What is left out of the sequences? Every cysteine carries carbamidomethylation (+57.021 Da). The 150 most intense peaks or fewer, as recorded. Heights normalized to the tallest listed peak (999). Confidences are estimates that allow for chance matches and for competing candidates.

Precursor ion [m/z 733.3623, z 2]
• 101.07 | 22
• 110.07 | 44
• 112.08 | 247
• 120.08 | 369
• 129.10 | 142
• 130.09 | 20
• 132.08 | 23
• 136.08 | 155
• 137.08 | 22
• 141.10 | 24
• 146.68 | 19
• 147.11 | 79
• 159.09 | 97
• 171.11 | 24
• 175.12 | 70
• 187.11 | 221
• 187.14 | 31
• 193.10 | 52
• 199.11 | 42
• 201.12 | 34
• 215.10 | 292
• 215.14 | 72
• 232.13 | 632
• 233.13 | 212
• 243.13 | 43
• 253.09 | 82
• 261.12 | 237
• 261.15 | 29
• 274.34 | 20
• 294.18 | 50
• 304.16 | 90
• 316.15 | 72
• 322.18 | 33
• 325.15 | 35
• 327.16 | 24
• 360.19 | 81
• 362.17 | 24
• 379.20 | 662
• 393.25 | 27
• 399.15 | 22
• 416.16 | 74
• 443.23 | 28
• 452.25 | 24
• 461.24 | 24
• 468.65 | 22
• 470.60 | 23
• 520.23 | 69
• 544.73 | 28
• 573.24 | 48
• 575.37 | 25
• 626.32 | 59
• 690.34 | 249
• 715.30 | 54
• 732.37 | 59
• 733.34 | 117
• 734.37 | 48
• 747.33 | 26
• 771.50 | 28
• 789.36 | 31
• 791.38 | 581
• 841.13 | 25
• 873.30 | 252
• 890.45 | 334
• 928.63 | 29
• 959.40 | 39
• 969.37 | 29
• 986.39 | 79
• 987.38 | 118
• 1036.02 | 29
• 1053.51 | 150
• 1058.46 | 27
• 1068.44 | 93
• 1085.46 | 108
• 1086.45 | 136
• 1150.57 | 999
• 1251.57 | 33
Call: DVTPYVTGISEER
Certainty: 99%
Calculated monoisotopic mass: 1464.7096 Da | Matched intensity: 47% | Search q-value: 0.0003
Annotation:
136.08: Y immonium
137.08: Y immonium iso1
171.11: int(GI)
175.12: y1
187.11: a2
199.11: int(TP)
201.12: int(VT)
215.10: b2
233.13: int(PY-CO)
261.12: int(PY)
304.16: y2
316.15: b3
360.19: int(PYV)
362.17: int(TPY)
461.24: int(VTPY)
520.23: y4
626.32: y11++
690.34: y6
791.38: y7
890.45: y8
1053.51: y9
1150.57: y10

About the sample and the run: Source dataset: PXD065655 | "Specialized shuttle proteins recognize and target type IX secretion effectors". Sample origin: Flavobacterium johnsoniae. Recorded for this sample: strain: CJ1827 (streptomycin-resistant derivative of ATCC 17061); material: cell lysate; medium: Casitone Yeast Extract (CYE); extract: anti-GFP co-immunoprecipitation after DSSO cross-linking. Proteins were cut into peptides with trypsin. Spectra were acquired on Q Exactive Plus. Charge deconvolution was applied to those fragments whose charge was readable.